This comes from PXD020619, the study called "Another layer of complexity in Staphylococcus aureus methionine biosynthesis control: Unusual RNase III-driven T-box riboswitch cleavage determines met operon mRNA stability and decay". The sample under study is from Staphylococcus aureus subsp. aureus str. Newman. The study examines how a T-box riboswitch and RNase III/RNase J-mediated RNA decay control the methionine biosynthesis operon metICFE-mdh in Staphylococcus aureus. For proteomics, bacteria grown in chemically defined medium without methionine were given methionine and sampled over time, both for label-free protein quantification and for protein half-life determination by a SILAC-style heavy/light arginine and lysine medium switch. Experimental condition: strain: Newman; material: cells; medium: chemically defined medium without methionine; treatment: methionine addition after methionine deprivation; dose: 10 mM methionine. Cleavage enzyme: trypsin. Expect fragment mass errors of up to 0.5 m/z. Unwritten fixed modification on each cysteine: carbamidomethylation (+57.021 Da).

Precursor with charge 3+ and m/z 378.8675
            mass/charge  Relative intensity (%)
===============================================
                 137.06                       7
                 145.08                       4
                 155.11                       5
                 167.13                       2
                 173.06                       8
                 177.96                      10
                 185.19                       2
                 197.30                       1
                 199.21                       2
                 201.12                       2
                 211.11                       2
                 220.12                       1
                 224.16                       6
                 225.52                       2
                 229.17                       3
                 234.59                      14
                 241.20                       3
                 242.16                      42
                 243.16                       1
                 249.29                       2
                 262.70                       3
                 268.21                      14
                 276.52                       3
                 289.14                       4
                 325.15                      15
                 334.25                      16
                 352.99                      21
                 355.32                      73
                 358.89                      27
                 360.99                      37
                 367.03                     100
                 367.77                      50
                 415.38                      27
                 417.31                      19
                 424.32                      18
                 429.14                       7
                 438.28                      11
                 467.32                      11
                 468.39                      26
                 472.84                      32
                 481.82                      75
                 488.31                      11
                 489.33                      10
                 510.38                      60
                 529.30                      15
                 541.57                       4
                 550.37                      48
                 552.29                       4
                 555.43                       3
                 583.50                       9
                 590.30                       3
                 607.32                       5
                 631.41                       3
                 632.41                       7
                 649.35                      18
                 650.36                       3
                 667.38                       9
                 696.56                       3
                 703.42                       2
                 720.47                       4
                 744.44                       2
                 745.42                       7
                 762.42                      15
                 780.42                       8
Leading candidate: DGEHLDLLSK[Label:13C(6)15N(2)] [99%]
Share of listed intensity explained: 44% | Bonds covered: 8 of 9 | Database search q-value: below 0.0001 | Protein match: Mannitol-specific phosphotransferase enzyme IIA component (mtlF, P0A0D7) | Position in protein: 103-112 | Organism: Staphylococcus aureus | Order not shown by the fragments: S9-K10
Labelled peaks: {"481.82": "y8^2", "355.32": "y3", "510.38": "y9^2", "242.16": "y2", "468.39": "y4", "417.31": "y7^2", "649.35": "b6-H2O", "334.25": "b6^2", "762.42": "b7-H2O", "325.15": "b6-H2O^2", "438.28": "b8-H2O^2", "667.38": "b6", "583.50": "y5", "173.06": "b2", "780.42": "b7", "224.16": "y2-H2O", "145.08": "a2", "552.29": "b5", "696.56": "y6", "650.36": "b6-H2O 13C"}